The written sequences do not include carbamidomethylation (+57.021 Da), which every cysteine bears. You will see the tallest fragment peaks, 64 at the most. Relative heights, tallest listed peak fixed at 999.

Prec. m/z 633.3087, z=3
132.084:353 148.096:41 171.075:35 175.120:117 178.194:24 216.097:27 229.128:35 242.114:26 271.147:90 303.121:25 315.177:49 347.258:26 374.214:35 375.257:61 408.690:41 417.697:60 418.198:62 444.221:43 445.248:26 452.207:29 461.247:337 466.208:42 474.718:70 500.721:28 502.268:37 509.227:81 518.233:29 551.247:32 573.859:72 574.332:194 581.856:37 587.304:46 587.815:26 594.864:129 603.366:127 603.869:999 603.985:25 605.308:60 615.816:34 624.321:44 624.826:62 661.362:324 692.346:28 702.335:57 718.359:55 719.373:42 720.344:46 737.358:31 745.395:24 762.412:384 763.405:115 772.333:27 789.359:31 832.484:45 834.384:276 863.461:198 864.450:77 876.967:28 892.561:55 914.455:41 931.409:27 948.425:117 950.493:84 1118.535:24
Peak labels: {"y1": 175.12, "y3": 374.21, "y4": 461.25, "y5": 574.33, "y6": 661.36, "y7": 762.41, "y8": 863.46, "y9": 950.49, "b3": 445.25, "b4": 502.27, "b6": 720.34, "b7": 834.38, "b7^2+": 417.70, "b8": 948.43, "b8^2+": 474.72, "b9^2+": 518.23, "y2-NH3": 229.13, "y4-NH3": 444.22, "b6-H2O": 702.34, "b7-H2O^2+": 408.69, "b8-NH3": 931.41, "b8-NH3^2+": 466.21, "b9-H2O^2+": 509.23, "a1": 132.08, "a6": 692.35, "internal SQ": 216.10, "b7^2+ iso1": 418.20}
ID: (+28.03)-MK(+28.03)EGMSNNSTTSISQAR (0.90)
Elemental formula: C75H132N24O29S2; Theoretical neutral mass: 1896.9033 Da; Mass error: +0.5 ppm; Matched intensity: 53%; Stretches of unproven order: M1-E3, M5-S6, Q15-A16

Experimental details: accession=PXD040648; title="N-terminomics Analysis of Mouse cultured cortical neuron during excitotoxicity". The sample is from Mus musculus. Experimental condition: strain: C57BL/6; material: primary cortical neurons (embryonic, 7 days in vitro); medium: neurobasal medium with B27; extract: N-terminal peptide enrichment (TAILS); fraction: fraction 1. Digested with trypsin. Fragment spectra were generated by HCD and measured on LTQ Orbitrap.